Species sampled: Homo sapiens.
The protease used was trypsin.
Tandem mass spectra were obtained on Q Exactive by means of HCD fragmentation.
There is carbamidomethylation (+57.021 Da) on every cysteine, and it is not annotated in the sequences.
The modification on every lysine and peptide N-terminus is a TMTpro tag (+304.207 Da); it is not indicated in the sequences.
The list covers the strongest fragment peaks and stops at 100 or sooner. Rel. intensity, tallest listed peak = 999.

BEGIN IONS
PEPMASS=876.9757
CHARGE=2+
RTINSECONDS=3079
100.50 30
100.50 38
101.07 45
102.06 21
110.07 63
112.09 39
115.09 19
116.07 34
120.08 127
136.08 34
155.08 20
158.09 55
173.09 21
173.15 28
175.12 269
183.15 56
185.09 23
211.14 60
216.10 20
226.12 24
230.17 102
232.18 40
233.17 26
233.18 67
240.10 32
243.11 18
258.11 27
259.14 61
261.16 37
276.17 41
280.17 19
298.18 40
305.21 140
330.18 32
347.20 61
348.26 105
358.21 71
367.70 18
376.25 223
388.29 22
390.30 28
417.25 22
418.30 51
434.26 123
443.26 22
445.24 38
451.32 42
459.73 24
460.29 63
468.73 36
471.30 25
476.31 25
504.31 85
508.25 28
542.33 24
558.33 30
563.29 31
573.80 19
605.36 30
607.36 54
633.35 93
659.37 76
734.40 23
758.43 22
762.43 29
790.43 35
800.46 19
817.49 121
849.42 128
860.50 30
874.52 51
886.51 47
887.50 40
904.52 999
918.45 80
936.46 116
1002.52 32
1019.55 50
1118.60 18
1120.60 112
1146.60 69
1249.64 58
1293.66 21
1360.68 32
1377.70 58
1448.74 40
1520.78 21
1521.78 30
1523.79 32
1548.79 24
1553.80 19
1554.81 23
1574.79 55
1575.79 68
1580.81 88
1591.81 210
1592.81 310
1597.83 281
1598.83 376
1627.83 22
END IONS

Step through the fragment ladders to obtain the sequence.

The precursor's neutral mass is 1751.937 Da, given m/z 876.9757 and charge 2+.

Starting from water plus a proton (19.018), the y series reads from the C-terminus:
y1 175.12: +156.10 = R
y2 276.17: +101.05 = T
y3 347.20: +71.03 = A
y4 460.29: +113.09 = L/I
y5 607.36: +147.07 = F
y7 817.49: +210.13 = possibly L/I + P (order not shown)
y8 904.52: +87.03 = S
y9 1019.55: +115.03 = D
y10 1120.60: +101.05 = T
y11 1249.64: +129.04 = E
y12 1377.70: +128.06 = Q
Last y ion to whole peptide (MH+): 375.24 = A with the terminal +304.21

Start at 1.007 (a proton) and follow the b series from the N-terminus:
b1 376.25: +375.24 = A with the terminal +304.21
b2 504.31: +128.06 = Q
b3 633.35: +129.04 = E
b4 734.40: +101.05 = T
b5 849.42: +115.02 = D
b6 936.46: +87.04 = S
b8 1146.60: +210.14 = possibly L/I + P (order not shown)
b9 1293.66: +147.06 = F

From these steps alone: AQETDS<210.14>FLATR. Mass does not tell L from I, so L stands for either.

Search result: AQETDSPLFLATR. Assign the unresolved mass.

210.14: PL, 210.137 by calculation
Its calculated mass is 1751.938 Da, and the precursor gives 1751.937.

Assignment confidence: confident, 99%
Fragment ions: 175.12 -> y1, 276.17 -> y2, 347.20 -> y3, 460.29 -> y4, 607.36 -> y5, 817.49 -> y7, 904.52 -> y8, 1019.55 -> y9, 1120.60 -> y10, 1249.64 -> y11, 1377.70 -> y12, 376.25 -> b1, 504.31 -> b2, 633.35 -> b3, 734.40 -> b4, 849.42 -> b5, 936.46 -> b6, 1146.60 -> b8, 1293.66 -> b9, 158.09 -> y1-NH3, 259.14 -> y2-NH3, 330.18 -> y3-NH3, 443.26 -> y4-NH3, 800.46 -> y7-NH3, 886.51 -> y8-H2O, 887.50 -> y8-NH3, 1002.52 -> y9-NH3, 1360.68 -> y12-NH3, 918.45 -> b6-H2O, 348.26 -> a1, 476.31 -> a2, 605.36 -> a3, 1118.60 -> a8, 155.08 -> int AT-H2O, 173.09 -> int AT, 183.15 -> int PL-CO, 185.09 -> int SP, 211.14 -> int PL, 233.17 -> int LF-CO, 240.10 -> int QE-H2O, 258.11 -> int QE, 261.16 -> int LF, 280.17 -> int SPL-H2O, 298.18 -> int SPL, 358.21 -> int PLF, 445.24 -> int SPLF, 471.30 -> int PLFL, 542.33 -> int PLFLA, 101.07 -> immonium Q, 102.06 -> immonium E, 112.09 -> immonium R-NH3, 120.08 -> immonium F, 305.21 -> intact tag